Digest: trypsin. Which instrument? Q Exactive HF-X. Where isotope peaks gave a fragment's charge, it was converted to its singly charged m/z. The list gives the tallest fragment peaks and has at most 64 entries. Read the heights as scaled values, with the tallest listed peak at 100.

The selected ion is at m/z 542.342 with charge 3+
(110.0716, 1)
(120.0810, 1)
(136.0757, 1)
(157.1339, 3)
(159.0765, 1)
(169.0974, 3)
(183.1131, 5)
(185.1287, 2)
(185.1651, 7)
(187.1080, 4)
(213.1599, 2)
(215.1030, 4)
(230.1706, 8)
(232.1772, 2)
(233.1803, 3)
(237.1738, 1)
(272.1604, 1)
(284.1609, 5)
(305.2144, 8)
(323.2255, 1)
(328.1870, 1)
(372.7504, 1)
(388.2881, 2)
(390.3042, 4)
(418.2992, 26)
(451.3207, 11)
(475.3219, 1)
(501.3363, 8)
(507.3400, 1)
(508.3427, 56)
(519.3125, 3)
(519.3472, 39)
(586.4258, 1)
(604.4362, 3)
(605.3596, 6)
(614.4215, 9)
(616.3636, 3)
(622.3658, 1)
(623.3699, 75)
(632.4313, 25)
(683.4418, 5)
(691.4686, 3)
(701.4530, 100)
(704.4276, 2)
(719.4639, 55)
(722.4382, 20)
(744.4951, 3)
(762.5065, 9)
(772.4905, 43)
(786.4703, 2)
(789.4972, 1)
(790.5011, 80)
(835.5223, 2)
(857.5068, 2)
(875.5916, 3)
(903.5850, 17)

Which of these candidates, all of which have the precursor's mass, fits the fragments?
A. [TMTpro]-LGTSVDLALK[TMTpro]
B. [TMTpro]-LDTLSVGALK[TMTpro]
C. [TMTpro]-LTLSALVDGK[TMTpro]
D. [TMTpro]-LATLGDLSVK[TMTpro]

Which one? C, [TMTpro]-LTLSALVDGK[TMTpro].

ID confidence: high, 99%
Peak assignments:
701.4530: b4-H2O
790.5011: b5
623.3699: y3
508.3427: y2
719.4639: b4
772.4905: b5-H2O
519.3472: b2
418.2992: b1
632.4313: b3
722.4382: y4
903.5850: b6
451.3207: y1
762.5065: a5
614.4215: b3-H2O
501.3363: b2-H2O
305.2144: cleaved tag
185.1651: int LV-CO
605.3596: y3-H2O
215.1030: int VD
187.1080: int VD-CO
390.3042: a1
875.5916: a6
691.4686: a4
157.1339: int AL-CO
604.4362: a3
213.1599: int LV
185.1287: int AL
704.4276: y4-H2O
835.5223: y5
159.0765: int SA
272.1604: int LSA
328.1870: int LVD